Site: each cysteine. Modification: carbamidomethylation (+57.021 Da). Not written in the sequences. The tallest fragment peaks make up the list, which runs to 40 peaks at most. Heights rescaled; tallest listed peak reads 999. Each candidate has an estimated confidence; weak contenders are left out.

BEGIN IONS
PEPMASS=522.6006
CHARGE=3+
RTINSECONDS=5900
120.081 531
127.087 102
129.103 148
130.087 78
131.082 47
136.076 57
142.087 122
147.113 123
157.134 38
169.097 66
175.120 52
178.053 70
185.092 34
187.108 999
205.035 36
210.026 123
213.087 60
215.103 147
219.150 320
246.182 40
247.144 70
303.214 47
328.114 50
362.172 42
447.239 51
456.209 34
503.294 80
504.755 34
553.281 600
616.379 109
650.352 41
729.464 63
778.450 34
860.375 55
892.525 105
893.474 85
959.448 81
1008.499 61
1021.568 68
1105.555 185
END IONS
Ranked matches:
#1 DVFVPDDKQEFVK: near certain
Mass error: +1.7 ppm
Intensity explained: 74%
Taxon: Homo sapiens
Interpreted peaks: 187.108 is a2+ | 553.281 is y9++ | 120.081 is F immonium | 219.150 is VF-CO internal | 1105.555 is y9+ | 129.103 is y1-H2O+ | 215.103 is b2+ | 147.113 is y1+ | 893.474 is y7+ | 130.087 is y1-NH3+ | 247.144 is VF internal | 1008.499 is y8+ | 213.087 is PD internal | 447.239 is y7++ | 328.114 is PDD internal | 362.172 is b3+ | 650.352 is y5+ | 246.182 is y2+ | 504.755 is y8++ | 778.450 is y6+ | 185.092 is PD-CO internal | 456.209 is PDDK internal

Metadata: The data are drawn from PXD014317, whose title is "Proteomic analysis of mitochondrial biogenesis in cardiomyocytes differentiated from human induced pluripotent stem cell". The study's record names Homo sapiens and Mus musculus. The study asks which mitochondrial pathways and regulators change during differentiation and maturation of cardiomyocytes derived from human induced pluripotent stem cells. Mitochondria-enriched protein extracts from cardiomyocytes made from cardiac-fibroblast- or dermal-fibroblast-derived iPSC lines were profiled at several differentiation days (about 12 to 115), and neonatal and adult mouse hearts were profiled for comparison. Sample details: material: iPSC-derived cardiomyocytes; time: day 39 of differentiation; extract: mitochondria-enriched protein extract. Proteolysis: trypsin. Measurements were performed with Q Exactive as the instrument.